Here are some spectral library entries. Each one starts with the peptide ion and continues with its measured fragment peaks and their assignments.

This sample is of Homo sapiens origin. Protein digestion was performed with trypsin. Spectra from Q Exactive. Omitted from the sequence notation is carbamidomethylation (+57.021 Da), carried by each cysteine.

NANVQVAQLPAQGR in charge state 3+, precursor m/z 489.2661
120.081	21	?
129.102	9	?
141.102	9	?
158.093	21	a2
175.119	18	y1
186.087	16	b2
198.985	22	?
200.103	18	internal AQ
399.199	15	b4
409.675	22	?
409.707	13	?
431.237	17	y4
528.289	100	y5
626.325	15	b6
769.433	16	y7
Reliability: 99%